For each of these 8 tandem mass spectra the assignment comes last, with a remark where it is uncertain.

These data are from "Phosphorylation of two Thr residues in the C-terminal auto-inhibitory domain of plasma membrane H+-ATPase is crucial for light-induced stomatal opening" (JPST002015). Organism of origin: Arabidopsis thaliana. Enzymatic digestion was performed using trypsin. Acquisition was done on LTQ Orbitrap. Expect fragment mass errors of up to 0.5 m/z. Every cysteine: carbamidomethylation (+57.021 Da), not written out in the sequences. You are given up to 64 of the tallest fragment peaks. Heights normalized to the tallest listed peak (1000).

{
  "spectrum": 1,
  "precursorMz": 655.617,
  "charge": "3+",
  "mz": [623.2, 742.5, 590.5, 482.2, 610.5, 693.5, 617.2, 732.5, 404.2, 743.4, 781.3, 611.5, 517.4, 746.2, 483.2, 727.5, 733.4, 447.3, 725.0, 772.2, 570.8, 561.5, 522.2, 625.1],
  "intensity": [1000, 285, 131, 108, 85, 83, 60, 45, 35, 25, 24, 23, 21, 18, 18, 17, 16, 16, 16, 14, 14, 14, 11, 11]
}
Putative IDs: {"AHGTDPS[+79.9663]PPMS[+79.9663]PILGATR": "good"}
Modified residues: phosphorylation on S7 and phosphorylation on S11 | Share of listed intensity explained: 82% | Order not shown by the fragments: A1-D5, P6-S7, P8-I13, G15-R18
Ions assigned: 404.2: y4; 482.2: b5; 483.2: b5 iso1; 517.4: y5; 610.5: y11^2; 623.2: p-98^3; 693.5: y13-98^2; 732.5: b14-98^2; 742.5: y13^2; 781.3: b14^2

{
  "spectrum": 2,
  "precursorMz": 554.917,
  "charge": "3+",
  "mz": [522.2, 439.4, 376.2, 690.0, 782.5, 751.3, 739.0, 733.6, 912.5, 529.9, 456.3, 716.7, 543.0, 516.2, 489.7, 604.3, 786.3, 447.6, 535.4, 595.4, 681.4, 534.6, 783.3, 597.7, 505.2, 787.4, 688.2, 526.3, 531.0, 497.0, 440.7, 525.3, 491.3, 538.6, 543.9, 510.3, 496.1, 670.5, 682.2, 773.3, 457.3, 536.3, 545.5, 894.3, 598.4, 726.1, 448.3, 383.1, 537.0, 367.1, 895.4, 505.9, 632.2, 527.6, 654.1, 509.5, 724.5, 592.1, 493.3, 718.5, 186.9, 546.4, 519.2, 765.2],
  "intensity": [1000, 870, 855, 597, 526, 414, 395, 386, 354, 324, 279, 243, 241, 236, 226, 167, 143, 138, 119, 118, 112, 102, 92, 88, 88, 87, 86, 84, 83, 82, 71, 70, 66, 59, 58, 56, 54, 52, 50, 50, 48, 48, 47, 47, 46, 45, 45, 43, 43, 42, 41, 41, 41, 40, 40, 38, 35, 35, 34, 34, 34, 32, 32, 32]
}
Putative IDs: {"LVNEPETEPSS[+79.9663]PQR": "fair", "LVNEPETEPS[+79.9663]SPQR": "speculative"}
Too few site-determining ions to place the modification firmly.
Ions assigned (first sequence): 376.2: y6^2; 440.7: y7^2; 456.3: b4; 457.3: b4 iso1; 491.3: y8^2; 505.2: b9^2; 522.2: p-98^3; 535.4: b5-18; 595.4: y10-18^2; 604.3: y10^2; 751.3: y6; 912.5: b8

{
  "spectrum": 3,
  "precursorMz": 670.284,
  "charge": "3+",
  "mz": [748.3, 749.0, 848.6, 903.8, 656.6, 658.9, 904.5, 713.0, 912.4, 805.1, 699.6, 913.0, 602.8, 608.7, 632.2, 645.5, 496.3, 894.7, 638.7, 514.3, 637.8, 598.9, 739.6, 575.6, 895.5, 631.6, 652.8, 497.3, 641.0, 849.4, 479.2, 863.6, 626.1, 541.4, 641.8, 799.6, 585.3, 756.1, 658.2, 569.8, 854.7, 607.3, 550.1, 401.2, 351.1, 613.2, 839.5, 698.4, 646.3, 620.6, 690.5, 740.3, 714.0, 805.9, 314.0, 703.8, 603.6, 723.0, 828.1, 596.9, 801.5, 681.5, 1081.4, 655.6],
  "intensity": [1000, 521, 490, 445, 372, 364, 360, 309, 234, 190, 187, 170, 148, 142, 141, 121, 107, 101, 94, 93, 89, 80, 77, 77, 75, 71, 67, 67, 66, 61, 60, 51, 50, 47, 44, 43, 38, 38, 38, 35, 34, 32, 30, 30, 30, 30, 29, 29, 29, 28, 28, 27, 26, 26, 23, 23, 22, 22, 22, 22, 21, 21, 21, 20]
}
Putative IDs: {"GQQSIAIDDS[+79.9663]NTSGHENR": "fair", "GQQSIAIDDSNTS[+79.9663]GHENR": "speculative", "GQQSIAIDDSNT[+79.9663]SGHENR": "speculative"}
Too few site-determining ions to place the modification firmly.
Ions assigned (first sequence): 314.0: b3; 496.3: b5-18; 514.3: b5; 541.4: y9^2; 585.3: b6; 598.9: y10^2; 608.7: y16^3; 637.8: p-98^3; 656.6: y11^2; 698.4: b7; 699.6: b13^2 or y13-98^2; 713.0: y12^2; 748.3: y13^2; 799.6: y15-98^2; 805.1: y14^2; 848.6: y15^2; 863.6: y16-98^2; 912.4: y16^2; 1081.4: y9

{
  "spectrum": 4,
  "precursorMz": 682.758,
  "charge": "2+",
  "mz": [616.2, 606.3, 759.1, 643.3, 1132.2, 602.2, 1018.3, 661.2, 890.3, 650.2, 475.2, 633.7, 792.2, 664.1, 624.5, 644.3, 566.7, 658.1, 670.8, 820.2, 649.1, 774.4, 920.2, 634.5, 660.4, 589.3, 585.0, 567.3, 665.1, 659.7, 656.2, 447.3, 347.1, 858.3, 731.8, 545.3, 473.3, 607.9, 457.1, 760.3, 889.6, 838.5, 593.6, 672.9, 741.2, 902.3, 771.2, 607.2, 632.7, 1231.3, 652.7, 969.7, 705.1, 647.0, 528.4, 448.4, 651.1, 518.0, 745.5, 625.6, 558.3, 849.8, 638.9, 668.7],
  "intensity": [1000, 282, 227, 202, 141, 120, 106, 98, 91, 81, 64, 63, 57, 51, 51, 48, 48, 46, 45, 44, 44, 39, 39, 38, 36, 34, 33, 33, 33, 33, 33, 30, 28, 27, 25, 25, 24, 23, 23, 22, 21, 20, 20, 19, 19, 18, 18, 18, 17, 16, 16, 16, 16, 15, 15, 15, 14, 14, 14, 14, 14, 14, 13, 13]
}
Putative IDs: {"FTS[+79.9663]EDVMQNVD": "tentative", "FT[+79.9663]SEDVMQNVD": "speculative"}
Too few site-determining ions to place the modification firmly.
Protein: Large ribosomal subunit protein uL24z (RPL26A, P51414) | Protein's organism: Arabidopsis thaliana
Ions assigned (first sequence): 347.1: y3; 447.3: b4-98; 457.1: y4-18; 475.2: y4; 545.3: b4; 589.3: y5-17; 606.3: y5; 607.2: y5 iso1; 661.2: b6-98; 759.1: b6; 792.2: b7-98; 890.3: b7; 920.2: b8-98; 1018.3: b8 or y9-98; 1132.2: b9

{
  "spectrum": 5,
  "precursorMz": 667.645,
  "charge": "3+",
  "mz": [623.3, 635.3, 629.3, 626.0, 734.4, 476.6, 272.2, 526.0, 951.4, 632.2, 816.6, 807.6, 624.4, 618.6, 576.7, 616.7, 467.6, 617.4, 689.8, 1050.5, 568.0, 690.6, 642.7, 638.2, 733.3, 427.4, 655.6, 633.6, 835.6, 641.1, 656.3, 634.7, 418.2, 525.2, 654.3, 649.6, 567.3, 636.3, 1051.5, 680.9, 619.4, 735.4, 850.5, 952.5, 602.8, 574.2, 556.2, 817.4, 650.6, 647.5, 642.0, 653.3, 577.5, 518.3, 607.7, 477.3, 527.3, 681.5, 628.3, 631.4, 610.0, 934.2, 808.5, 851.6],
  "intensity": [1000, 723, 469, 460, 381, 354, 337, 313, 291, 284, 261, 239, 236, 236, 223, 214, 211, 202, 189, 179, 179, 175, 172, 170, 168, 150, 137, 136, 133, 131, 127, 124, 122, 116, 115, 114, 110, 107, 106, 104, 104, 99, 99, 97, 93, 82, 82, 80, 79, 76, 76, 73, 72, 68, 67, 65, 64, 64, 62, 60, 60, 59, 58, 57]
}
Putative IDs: {"SDRKS[+79.9663]PTVVTVQPSS[+79.9663]PR": "speculative", "SDRKSPT[+79.9663]VVTVQPSS[+79.9663]PR": "speculative", "S[+79.9663]DRKSPTVVTVQPSS[+79.9663]PR": "speculative", "SDRKS[+79.9663]PTVVTVQPS[+79.9663]SPR": "speculative"}
Too few site-determining ions to place the modification firmly.
Ions assigned (first sequence): 272.2: y2; 427.4: b8-98^2 or y8-98^2; 525.2: y5-98; 526.0: y9^2 or b9^2; 527.3: b10-98^2; 556.2: b5-98; 623.3: y5; 624.4: y5 iso1; 626.0: y11^2 or b11^2; 635.3: p-98^3; 641.1: b12-98^2; 654.3: b5; 680.9: b12-18^2; 689.8: b12^2 or b13-98^2; 816.6: b15-98^2; 951.4: y8 or b8; 1050.5: y9 or b9

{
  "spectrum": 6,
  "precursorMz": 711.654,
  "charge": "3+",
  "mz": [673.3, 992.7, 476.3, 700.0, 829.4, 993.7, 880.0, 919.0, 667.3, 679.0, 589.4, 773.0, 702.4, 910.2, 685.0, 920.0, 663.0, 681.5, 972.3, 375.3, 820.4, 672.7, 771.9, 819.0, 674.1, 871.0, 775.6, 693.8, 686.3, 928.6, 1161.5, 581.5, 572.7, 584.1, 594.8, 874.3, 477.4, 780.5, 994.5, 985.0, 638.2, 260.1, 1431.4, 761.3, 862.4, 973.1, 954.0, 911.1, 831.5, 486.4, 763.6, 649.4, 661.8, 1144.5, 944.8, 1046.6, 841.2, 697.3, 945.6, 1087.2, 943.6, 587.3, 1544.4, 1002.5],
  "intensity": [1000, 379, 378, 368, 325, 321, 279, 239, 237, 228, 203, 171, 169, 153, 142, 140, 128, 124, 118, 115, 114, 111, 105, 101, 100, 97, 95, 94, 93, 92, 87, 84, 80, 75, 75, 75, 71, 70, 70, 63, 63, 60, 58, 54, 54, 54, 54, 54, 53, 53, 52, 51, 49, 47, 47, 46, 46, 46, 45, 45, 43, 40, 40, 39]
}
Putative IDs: {"ASS[+79.9663]EETSSIDTNELITDLK": "tentative", "AS[+79.9663]SEETSSIDTNELITDLK": "tentative"}
Too few site-determining ions to place the modification firmly.
Ions assigned (first sequence): 260.1: y2; 375.3: y3; 476.3: y4; 477.4: y4 iso1; 581.5: y10^2; 584.1: b5; 587.3: b6-98; 589.4: y5; 594.8: b11^2; 638.2: y11^2; 667.3: b13-98^2; 679.0: p-98^3; 681.5: y12^2; 685.0: b6; 702.4: y6; 761.3: b8-98; 773.0: b14^2; 775.6: y14^2; 780.5: b15-98^2; 820.4: b15-18^2; 829.4: b15^2; 841.2: b8-18; 871.0: b16-18^2; 874.3: b9-98; 880.0: b16^2; 928.6: b17-18^2 or y8-17; 944.8: b18-98^2; 972.3: b9; 973.1: b9 iso1; 985.0: b18-18^2; 1046.6: y9; 1087.2: b10; 1144.5: y10-17; 1161.5: y10; 1431.4: b13; 1544.4: b14

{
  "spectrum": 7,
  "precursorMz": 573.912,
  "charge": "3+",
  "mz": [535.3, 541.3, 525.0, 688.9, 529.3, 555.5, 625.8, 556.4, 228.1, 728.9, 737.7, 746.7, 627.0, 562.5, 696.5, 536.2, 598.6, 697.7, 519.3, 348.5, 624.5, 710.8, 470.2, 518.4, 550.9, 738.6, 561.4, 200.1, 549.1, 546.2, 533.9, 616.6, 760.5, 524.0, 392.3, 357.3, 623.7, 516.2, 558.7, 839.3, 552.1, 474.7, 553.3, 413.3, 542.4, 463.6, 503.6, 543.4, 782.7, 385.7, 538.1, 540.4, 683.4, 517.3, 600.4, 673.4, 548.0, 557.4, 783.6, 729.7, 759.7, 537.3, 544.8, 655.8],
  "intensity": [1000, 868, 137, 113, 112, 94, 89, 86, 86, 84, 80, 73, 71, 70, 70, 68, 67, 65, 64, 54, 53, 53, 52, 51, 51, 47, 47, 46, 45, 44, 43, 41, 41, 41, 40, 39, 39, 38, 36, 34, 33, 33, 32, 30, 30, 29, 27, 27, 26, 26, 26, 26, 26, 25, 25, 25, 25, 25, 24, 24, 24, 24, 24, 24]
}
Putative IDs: {"NLEIVNSS[+79.9663]SPSS[+79.9663]PTK": "speculative", "NLEIVNSSS[+79.9663]PSS[+79.9663]PTK": "speculative", "NLEIVNS[+79.9663]SSPSS[+79.9663]PTK": "speculative"}
Too few site-determining ions to place the modification firmly.
Ions assigned (first sequence): 200.1: a2; 228.1: b2; 357.3: b3; 541.3: p-98^3; 625.8: y11^2; 683.4: b6

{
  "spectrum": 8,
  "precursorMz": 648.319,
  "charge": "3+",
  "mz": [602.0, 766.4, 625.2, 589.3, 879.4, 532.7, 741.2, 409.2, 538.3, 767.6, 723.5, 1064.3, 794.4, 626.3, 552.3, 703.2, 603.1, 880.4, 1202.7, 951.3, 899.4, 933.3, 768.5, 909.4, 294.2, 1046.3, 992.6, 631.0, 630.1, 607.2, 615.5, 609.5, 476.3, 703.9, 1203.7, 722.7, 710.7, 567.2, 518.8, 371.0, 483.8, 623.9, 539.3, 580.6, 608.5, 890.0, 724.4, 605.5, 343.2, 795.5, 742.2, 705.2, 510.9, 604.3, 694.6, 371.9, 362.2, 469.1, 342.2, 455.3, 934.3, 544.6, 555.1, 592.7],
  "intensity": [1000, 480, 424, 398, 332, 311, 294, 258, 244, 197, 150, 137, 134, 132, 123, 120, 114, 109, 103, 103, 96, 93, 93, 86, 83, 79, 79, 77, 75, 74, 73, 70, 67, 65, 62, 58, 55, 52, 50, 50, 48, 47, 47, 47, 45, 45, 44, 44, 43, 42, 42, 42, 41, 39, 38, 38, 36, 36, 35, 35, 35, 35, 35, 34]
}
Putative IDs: {"SS[+79.9663]SVNSVPLILDIEDFK": "speculative", "S[+79.9663]SSVNSVPLILDIEDFK": "speculative", "SSS[+79.9663]VNSVPLILDIEDFK": "speculative"}
Too few site-determining ions to place the modification firmly.
Ions assigned (first sequence): 294.2: y2; 342.2: b3; 343.2: b4-98; 409.2: y3; 476.3: b9^2; 483.8: b10-98^2; 532.7: b10^2; 538.3: y4; 539.3: y4 iso1; 555.1: b5; 589.3: b11^2; 602.0: y10^2; 625.2: b6-17; 626.3: b6-17 iso1; 703.2: b13^2; 741.2: b7; 742.2: b7 iso1; 766.4: y6; 767.6: y6 iso1; 879.4: y7; 880.4: y7 iso1; 899.4: b16^2; 933.3: b9-18; 934.3: b9-18 iso1; 951.3: b9; 992.6: y8; 1202.7: y10; 1203.7: y10 iso1